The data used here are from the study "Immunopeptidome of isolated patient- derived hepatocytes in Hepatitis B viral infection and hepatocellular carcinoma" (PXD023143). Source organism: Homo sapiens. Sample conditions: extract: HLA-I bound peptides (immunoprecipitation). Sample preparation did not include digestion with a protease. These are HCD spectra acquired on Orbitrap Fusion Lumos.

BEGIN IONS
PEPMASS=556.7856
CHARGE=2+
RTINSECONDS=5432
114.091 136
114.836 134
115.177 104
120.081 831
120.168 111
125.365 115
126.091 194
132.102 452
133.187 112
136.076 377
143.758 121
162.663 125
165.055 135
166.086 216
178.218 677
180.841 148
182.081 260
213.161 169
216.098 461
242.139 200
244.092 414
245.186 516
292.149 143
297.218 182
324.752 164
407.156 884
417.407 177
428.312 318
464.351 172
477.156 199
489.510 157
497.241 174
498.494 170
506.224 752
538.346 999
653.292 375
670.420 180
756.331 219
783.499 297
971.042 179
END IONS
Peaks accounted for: y1 +L (132.102); y2 +L (245.186); b2 +NE (244.092); b3 +Y (407.156); b4 +V (506.224); b5 +F (653.292); y1-H2O (114.091); a2 (216.098); int. YVFS (497.241); F immonium (120.081); Y immonium (136.076)
Assignment: NEYVFSQLL
Conf.: very strong
Calculated monoisotopic mass: 1111.5550 Da; Precursor mass error: +1.5 ppm; Matched intensity: 46%; Protein: Rabankyrin-5 (ANKFY1, Q9P2R3); Protein positions: 379-387; Order not fixed by the main ion series: N1-E2, S6-Q7